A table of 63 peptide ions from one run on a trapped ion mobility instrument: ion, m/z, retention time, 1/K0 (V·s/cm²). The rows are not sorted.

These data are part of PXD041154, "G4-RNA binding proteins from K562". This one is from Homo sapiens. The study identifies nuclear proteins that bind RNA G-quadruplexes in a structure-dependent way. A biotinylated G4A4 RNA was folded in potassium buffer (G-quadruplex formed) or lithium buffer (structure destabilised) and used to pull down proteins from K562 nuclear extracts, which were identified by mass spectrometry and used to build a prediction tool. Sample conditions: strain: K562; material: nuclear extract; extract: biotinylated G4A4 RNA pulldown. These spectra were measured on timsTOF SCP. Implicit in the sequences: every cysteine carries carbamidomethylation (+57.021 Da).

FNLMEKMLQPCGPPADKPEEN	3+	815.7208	31.6	0.932
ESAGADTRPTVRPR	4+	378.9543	7.9	0.722
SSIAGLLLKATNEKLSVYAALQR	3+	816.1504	39.5	1.050
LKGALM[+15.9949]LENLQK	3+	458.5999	20.4	0.723
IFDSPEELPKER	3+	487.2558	20.1	0.821
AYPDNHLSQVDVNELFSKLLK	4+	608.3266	39.6	0.876
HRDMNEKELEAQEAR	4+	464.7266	10.7	0.777
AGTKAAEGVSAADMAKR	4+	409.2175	11.3	0.772
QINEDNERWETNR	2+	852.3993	14.6	1.023
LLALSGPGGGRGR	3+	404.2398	16.6	0.724
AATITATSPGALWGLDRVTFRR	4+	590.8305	32.1	0.853
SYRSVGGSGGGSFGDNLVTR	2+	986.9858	20.1	1.101
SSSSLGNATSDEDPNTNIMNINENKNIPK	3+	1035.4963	23.7	1.006
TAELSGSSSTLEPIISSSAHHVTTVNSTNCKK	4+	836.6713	22.7	1.033
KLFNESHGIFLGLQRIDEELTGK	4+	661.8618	38.1	0.921
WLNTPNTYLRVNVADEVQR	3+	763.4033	30.2	0.931
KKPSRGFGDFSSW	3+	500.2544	24.0	0.725
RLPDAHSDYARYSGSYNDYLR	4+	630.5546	21.9	0.927
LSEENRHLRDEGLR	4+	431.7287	10.8	0.740
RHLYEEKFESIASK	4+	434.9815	16.5	0.744
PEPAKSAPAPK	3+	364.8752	5.9	0.750
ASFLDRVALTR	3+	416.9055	26.4	0.708
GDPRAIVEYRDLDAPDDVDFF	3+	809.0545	37.5	0.884
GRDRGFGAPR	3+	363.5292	7.8	0.725
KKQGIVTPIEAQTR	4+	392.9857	12.9	0.728
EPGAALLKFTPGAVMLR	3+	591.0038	34.9	0.805
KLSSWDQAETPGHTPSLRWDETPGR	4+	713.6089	23.5	0.949
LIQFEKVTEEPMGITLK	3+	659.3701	31.7	0.906
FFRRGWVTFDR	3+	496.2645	23.5	0.782
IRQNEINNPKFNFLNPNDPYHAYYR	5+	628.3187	26.8	0.917
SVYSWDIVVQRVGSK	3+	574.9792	30.8	0.834
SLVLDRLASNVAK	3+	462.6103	24.8	0.744
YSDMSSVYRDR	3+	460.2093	16.3	0.750
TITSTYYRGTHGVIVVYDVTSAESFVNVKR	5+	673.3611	30.7	0.993
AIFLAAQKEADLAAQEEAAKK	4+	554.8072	24.8	0.828
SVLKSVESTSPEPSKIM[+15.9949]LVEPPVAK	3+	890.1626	24.6	1.048
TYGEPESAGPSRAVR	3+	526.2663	12.1	0.818
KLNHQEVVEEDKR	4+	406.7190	7.0	0.725
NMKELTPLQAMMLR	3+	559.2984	33.0	0.846
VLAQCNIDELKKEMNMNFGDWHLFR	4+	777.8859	40.4	0.965
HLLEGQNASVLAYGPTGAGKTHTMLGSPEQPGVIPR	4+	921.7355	26.0	1.092
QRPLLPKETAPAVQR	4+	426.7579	14.9	0.802
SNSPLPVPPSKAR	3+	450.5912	14.2	0.707
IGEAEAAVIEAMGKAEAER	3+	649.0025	34.6	0.943
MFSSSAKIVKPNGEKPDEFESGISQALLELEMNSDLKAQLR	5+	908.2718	40.2	1.129
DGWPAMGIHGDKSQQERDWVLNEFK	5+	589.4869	32.3	0.889
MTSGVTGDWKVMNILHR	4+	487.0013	29.6	0.774
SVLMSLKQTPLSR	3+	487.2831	24.5	0.782
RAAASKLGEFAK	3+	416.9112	11.8	0.759
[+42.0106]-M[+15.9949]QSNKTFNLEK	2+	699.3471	17.8	0.974
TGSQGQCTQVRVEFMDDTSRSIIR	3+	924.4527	25.4	1.087
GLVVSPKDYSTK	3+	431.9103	16.6	0.755
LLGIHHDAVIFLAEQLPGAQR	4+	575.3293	34.2	0.868
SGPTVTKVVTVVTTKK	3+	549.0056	18.0	0.813
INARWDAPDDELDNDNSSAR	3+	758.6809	21.3	0.885
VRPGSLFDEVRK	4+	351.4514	19.2	0.682
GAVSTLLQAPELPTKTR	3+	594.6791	27.0	0.876
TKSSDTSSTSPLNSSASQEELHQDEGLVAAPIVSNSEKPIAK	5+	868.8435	26.1	1.067
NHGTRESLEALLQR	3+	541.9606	23.1	0.798
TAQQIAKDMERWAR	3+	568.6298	25.3	0.837
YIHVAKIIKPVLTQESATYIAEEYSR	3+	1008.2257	29.9	1.077
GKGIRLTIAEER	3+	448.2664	15.9	0.738
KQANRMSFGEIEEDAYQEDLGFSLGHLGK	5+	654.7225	34.6	0.932